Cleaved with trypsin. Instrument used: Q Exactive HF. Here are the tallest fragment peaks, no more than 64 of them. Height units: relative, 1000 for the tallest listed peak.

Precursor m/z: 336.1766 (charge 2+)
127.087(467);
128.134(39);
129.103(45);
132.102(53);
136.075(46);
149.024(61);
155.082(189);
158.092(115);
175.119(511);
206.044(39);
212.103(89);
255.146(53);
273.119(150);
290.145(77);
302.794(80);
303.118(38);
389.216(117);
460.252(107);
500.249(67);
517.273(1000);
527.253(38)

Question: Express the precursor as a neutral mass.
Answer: 670.339 Da [(m/z − 1.00728) × 2].

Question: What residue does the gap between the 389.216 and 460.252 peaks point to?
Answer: Peak-to-peak difference 71.036; matches alanine (A), residue mass 71.037.

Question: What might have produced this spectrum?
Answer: GPGAVDR (prob. 99%)

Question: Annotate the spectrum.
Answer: 127.087 -> a2, 155.082 -> b2, 158.092 -> y1-NH3, 175.119 -> y1, 212.103 -> b3, 273.119 -> y2-NH3, 290.145 -> y2, 389.216 -> y3, 460.252 -> y4, 500.249 -> y5-NH3, 517.273 -> y5

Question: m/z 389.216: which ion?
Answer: Ion y3 is the peak at m/z 389.216: the last 3 residues (VDR), charge 1+.

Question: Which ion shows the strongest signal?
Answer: m/z 517.273 corresponds to y5, i.e. the last 5 residues (GAVDR), charge 1+.

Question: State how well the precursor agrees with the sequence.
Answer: From the calculated m/z, 336.1772, an error of -1.8 ppm follows.